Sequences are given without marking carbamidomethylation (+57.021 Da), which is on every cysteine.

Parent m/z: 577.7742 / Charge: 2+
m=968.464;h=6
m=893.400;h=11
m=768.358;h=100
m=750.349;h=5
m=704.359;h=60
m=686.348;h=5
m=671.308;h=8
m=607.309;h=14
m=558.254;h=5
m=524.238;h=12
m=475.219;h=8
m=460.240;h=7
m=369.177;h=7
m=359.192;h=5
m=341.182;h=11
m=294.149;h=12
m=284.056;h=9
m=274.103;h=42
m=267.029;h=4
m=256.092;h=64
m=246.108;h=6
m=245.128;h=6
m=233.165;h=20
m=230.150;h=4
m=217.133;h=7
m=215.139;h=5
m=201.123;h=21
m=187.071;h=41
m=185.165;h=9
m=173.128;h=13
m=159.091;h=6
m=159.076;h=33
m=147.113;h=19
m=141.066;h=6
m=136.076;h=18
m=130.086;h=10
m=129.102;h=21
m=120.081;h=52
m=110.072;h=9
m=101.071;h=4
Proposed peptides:
1. DASLPFTEM[Oxidation]K | high, 99%
PTMs: oxidation on M9
Mass error: +1.1 ppm
Bonds covered: 7 of 9
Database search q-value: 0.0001
Protein: Uncharacterized protein tnxba isoform X1 (tnxba, A0AC58HJB9)
Organism: Danio rerio
Measured neutral mass: 1153.534 Da
Residues whose order the peaks leave open: D1-A2, T7-E8
Explained peaks:
* 120.081 = immonium F
* 129.102 = y1-H2O+
* 130.086 = y1-NH3+
* 147.113 = y1+
* 159.076 = a2+
* 173.128 = internal SL-CO
* 187.071 = b2+
* 201.123 = internal SL
* 217.133 = internal PF-CO
* 230.150 = y2-CH4SO+
* 245.128 = internal PF
* 246.108 = a3+
* 256.092 = b3-H2O+
* 274.103 = b3+
* 294.149 = y2+
* 359.192 = y3-CH4SO+
* 369.177 = b4-H2O+
* 460.240 = y4-CH4SO+
* 475.219 = internal PFTE
* 524.238 = y4+
* 607.309 = y5-CH4SO+
* 671.308 = y5+
* 704.359 = y6-CH4SO+
* 750.349 = y6-H2O+
* 768.358 = y6+

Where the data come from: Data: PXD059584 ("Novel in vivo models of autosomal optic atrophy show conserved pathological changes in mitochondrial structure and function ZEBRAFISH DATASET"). Species sampled: Danio rerio. The sample: material: larval heads. Digested with trypsin. What were the spectra measured on? Q Exactive. Fragment m/z values are singly charged equivalents where a charge could be assigned, and as recorded otherwise.